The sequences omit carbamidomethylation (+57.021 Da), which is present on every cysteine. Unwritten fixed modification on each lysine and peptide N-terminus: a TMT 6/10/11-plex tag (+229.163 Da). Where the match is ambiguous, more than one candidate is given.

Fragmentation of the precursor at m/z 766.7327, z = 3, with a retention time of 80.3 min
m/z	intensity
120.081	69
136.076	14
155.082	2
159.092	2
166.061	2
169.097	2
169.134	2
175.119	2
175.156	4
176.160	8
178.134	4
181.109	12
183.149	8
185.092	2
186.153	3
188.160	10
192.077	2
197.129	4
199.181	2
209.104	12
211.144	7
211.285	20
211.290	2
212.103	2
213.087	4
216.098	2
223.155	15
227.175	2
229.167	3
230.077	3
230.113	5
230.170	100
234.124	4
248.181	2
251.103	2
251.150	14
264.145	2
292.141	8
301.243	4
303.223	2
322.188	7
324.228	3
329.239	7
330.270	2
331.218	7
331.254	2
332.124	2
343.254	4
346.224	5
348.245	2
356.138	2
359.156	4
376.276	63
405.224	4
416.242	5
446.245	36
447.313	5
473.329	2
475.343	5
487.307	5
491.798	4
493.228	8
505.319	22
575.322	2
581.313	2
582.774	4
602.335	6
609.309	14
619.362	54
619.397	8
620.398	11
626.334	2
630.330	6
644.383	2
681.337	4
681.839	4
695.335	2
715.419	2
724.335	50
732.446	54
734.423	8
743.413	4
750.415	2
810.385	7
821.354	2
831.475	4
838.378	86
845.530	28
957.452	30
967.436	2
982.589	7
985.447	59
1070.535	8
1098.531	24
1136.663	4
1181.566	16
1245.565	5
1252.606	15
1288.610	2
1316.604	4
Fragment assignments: y1 (376.276); y2 (505.319); y3 (619.362); y4 (732.446); y5 (845.530); y6 (982.589); y6++ (491.798); b1 (331.218); b2 (446.245); b3 (609.309); b4 (724.335); b5 (838.378); b6 (985.447); b7 (1098.531); b8 (1245.565); b9 (1316.604); y2-H2O (487.307); y3-NH3 (602.335); y4-NH3 (715.419); y8-CH4SO (1136.663); b5-NH3 (821.354); b6-H2O (967.436); b8-CH4SO (1181.566); b9-CH4SO (1252.606); a1 (303.223); a3 (581.313); a5 (810.385); a6 (957.452); a7 (1070.535); a9 (1288.610); int(AH-CO) (181.109); int(LI-CO) (199.181); int(AH) (209.104); int(HL-CO) (223.155); int(LI) (227.175); int(DN) (230.077); int(HL) (251.150); int(AHL) (322.188); int(M(ox)AH) (356.138); imm. F (120.081); imm. Y (136.076); tag ion (230.170)
Candidate: TDYDNFLM(ox)AHLINEK
How sure: 0.99
Mods: oxidation on M8
Calculated monoisotopic mass: 2297.1768 Da
Precursor error: -0.2 ppm
Share of listed intensity explained: 78%
Order not shown by the fragments: none

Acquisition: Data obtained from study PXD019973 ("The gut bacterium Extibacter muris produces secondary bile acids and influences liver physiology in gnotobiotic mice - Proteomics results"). In terms of species, the sample is from Mus musculus. Conditions of this sample: material: liver. The digestion used trypsin. The data come from Q Exactive HF.